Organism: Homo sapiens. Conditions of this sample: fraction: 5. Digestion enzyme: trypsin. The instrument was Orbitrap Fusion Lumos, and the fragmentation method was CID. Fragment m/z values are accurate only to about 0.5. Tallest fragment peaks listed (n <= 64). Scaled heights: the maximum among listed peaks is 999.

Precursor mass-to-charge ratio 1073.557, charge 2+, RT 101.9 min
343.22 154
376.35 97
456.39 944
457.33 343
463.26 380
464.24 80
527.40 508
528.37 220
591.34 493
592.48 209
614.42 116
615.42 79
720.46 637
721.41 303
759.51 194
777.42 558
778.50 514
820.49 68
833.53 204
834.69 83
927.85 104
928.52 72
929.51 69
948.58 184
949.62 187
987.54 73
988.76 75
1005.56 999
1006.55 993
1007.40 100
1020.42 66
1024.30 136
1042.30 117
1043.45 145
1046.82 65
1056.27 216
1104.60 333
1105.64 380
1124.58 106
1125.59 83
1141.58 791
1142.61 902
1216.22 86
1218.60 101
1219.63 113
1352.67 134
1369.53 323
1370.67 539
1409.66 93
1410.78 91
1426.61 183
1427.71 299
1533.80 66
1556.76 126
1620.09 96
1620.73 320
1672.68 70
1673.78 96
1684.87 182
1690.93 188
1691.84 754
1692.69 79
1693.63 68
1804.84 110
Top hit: (+229.16)-LIASYC(+47.98)NVGDIEGASK(+229.16)
P(correct): 90%
PTMs: a TMT 6/10/11-plex tag on the N-terminus, trioxidation on C6 and a TMT 6/10/11-plex tag on K16
Molecular formula: C86[13C]8H154N20[15N]2O32S
Calculated mass: 2145.1029 Da
Bonds covered: 14 of 15
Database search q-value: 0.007
Protein match: Leucine-rich PPR motif-containing protein, mitochondrial (LRPPRC, P42704)
Residues: 203-218
Taxon: Homo sapiens
Neutral mass: 2145.099 Da
Order not fixed by the main ion series: G13-A14
Assignments: b1 at 343.22; y1 at 376.35; b2 at 456.39; b2 isotope at 457.33; y2 at 463.26; y2 isotope at 464.24; b3 at 527.40; b3 isotope at 528.37; y4 at 591.34; y4 isotope at 592.48; b4 at 614.42; y5 at 720.46; y5 isotope at 721.41; b5-H2O at 759.51; b5 at 777.42; y6 at 833.53; y6 isotope at 834.69; b6 at 928.52; y7 at 948.58; y8-H2O at 987.54; y8 at 1005.56; y9 at 1104.60; b8-NH3 at 1124.58; b8-NH3 isotope at 1125.59; b8 at 1141.58; y10 at 1218.60; y11-NH3 at 1352.67; y11 at 1369.53; b11-NH3 at 1409.66; b11-NH3 isotope at 1410.78; b11 at 1426.61; y14-H2O at 1672.68; y14-NH3 at 1673.78; y14 at 1690.93